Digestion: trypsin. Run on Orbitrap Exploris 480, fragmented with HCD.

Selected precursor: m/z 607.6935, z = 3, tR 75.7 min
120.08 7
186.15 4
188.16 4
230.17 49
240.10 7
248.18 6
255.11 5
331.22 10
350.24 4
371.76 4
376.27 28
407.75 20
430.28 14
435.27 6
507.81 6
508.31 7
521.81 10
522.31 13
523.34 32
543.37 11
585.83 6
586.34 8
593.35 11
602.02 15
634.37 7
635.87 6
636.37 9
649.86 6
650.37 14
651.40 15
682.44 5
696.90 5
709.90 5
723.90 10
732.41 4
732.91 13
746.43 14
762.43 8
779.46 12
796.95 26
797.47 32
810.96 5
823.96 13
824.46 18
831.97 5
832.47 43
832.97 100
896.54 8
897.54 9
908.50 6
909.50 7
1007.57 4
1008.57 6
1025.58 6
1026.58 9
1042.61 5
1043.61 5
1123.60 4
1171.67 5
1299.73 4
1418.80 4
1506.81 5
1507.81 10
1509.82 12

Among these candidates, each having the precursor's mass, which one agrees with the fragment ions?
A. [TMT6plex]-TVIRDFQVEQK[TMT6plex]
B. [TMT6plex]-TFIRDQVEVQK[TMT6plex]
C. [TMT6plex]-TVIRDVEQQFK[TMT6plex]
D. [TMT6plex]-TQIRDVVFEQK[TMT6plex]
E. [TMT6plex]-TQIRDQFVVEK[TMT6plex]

Which one? C, [TMT6plex]-TVIRDVEQQFK[TMT6plex]. Totals of matched b and y ions: 7 for A, 2 for B, 15 for C, 2 for D and 2 for E.

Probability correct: 99%
Explained peaks: [(120.08, "Imm-F"), (230.17, "cleaved tag"), (331.22, "b(1)"), (350.24, "b(4)++"), (376.27, "y(1)"), (407.75, "b(5)++"), (430.28, "b(2)"), (521.81, "b(7)++"), (522.31, "b(7)++ isotope"), (523.34, "y(2)"), (543.37, "b(3)"), (585.83, "b(8)++"), (586.34, "b(8)++ isotope"), (602.02, "p-NH3+++"), (634.37, "y(3)-NH3"), (649.86, "b(9)++"), (651.40, "y(3)"), (682.44, "b(4)-NH3"), (762.43, "y(4)-NH3"), (779.46, "y(4)"), (797.47, "b(5)-NH3"), (896.54, "b(6)-NH3"), (897.54, "b(6)-NH3 isotope"), (908.50, "y(5)"), (909.50, "y(5) isotope"), (1007.57, "y(6)"), (1025.58, "b(7)-NH3"), (1042.61, "b(7)"), (1043.61, "b(7) isotope")]